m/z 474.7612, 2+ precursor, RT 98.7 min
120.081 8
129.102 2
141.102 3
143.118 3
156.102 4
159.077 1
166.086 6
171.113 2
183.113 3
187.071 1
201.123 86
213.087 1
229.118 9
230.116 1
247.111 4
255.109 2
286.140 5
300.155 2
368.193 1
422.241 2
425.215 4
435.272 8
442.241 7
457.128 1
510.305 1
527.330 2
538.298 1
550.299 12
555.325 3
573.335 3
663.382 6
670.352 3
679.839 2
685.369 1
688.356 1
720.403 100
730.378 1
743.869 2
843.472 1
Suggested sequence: DIGLDRIF
Confidence in the match: likely
Other possibilities: LDGIDRIF - long shot
Different peptides fit this precursor.
Neutral mass: 947.508 Da
Marked peaks, taking the likeliest candidate: {"166.09": "y1", "435.27": "y3", "550.30": "y4", "663.38": "y5", "720.40": "y6", "229.12": "b2", "286.14": "b3", "670.35": "b6", "201.12": "a2", "143.12": "int IG-28", "171.11": "int IG", "442.24": "int GLDR", "120.08": "Imm-F"}

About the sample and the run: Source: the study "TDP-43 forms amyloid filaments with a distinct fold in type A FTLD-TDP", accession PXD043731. The biological material was derived from Homo sapiens. Digestion of the proteins employed chymotrypsin. MS2 spectra: HCD, acquired on Orbitrap Eclipse.